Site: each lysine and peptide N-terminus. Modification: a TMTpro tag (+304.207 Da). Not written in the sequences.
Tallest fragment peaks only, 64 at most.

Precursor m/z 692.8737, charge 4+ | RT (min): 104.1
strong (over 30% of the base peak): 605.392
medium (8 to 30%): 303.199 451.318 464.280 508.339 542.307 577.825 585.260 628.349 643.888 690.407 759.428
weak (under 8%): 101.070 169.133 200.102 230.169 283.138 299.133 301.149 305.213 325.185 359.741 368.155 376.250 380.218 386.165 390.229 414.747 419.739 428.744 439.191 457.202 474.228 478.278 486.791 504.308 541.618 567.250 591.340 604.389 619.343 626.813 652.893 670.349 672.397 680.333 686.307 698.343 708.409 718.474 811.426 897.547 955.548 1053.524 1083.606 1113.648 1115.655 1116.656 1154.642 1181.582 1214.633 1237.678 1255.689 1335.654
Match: AQSVS(ph)PVQATPSGGSAQLLPGK
Reliability: 99%
Mods: phosphorylation on S5
Share of listed intensity explained: 61%
Bonds covered: 11 of 21
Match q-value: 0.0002
Stretches of unproven order: S5-V7, A9-T10, P11-L18
Peak identities:
101.070: immonium Q
200.102: int QA
283.138: int QAT-H2O
299.133: int PSGG
301.149: int QAT
303.199: y3 2+
305.213: whole tag
325.185: int PVQ
359.741: y4 2+
376.250: b1
386.165: int PSGGS
451.318: y1
457.202: int PSGGSA
504.308: b2
508.339: y2
591.340: b3
605.392: y3
672.397: b4-H2O
690.407: b4
708.409: y12 2+
718.474: y4
759.428: b5-H3PO4
955.548: b7-H3PO4
1053.524: b7
1083.606: b8-H3PO4
1154.642: b9-H3PO4
1181.582: b8
1255.689: b10-H3PO4
1335.654: b10-H2O

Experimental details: Sample details: fraction: 5. The sample was digested using trypsin. Spectra were acquired by HCD fragmentation.